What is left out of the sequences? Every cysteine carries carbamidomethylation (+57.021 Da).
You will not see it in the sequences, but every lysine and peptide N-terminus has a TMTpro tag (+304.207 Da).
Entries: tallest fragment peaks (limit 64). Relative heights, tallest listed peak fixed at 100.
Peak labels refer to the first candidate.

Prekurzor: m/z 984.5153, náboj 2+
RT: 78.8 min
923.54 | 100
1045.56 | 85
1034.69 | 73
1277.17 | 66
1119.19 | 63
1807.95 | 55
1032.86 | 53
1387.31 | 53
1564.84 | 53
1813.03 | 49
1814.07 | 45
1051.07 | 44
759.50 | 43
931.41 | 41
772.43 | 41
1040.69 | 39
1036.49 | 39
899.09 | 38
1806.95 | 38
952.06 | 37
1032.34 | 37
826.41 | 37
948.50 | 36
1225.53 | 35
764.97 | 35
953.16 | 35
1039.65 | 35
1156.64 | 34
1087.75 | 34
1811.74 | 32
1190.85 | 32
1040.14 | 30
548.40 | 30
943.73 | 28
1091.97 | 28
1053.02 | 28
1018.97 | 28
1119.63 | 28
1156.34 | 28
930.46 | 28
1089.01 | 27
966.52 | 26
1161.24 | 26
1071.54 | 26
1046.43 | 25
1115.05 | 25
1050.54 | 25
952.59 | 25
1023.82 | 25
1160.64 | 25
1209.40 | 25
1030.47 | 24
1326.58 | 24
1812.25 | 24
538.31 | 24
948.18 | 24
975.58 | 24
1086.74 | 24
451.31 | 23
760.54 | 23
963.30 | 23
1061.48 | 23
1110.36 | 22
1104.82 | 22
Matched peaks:
* 451.31 = y1
* 538.31 = y2
* 772.43 = y4
* 1045.56 = y6
* 1160.64 = y7
* 1564.84 = y11
* 923.54 = b6
* 975.58 = precursor-H2O++
* 1046.43 = y6 iso1
Proposed sequence: VSSTEDWSFSSK (fairly confident, 90%)
Modifications: only the fixed ones | Elemental formula: C75[13C]14H136N16[15N]4O29 | Monoisotopic mass: 1967.0133 Da | Precursor error: +1.4 ppm | Intensity explained: 18% | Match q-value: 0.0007 | Order not shown by the fragments: S2-E5, W7-S8, F9-S10

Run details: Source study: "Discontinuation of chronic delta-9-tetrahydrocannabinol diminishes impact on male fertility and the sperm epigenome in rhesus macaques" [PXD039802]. The sample is from Macaca mulatta. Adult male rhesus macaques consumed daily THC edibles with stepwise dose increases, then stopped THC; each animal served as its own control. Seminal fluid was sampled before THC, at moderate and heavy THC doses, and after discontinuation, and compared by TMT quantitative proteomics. Conditions of this sample: run type: fraction series; material: seminal fluid; mixed conditions: pre-THC, moderate THC, heavy THC and post-discontinuation samples plus pooled reference. Protein cleavage by trypsin. Spectra from Orbitrap Fusion. MS2 resolution: low (0.5 m/z tolerance).